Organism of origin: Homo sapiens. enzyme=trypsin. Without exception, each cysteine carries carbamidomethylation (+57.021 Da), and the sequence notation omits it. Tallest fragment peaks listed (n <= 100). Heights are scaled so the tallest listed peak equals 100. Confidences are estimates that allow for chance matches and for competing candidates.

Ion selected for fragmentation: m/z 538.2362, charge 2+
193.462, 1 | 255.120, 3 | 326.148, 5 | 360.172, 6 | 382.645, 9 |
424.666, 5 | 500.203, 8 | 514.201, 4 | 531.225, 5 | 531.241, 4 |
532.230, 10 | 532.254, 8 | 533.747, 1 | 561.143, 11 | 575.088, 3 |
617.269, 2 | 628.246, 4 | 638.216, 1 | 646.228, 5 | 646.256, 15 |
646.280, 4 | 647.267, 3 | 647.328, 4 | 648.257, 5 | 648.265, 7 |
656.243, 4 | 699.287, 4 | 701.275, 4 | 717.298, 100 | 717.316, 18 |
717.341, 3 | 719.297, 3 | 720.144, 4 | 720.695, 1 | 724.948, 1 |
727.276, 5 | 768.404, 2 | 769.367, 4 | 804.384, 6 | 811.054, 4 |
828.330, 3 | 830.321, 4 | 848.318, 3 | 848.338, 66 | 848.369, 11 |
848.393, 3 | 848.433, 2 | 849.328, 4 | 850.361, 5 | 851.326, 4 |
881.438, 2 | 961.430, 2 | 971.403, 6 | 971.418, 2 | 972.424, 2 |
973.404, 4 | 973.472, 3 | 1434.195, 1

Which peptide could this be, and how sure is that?
NLMADY[+79.9663]LR
Certainty: 99%
Also possible: none

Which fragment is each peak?
531.241 [y3]; 646.256 [y4]; 717.298 [y5]; 848.338 [y6]; 424.666 [y6++]; 961.430 [y7]; 514.201 [y3-NH3]; 628.246 [y4-H2O]; 699.287 [y5-H2O]; 830.321 [y6-H2O]; 561.143 [int MADY[+79.9663]]

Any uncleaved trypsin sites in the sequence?
No missed sites.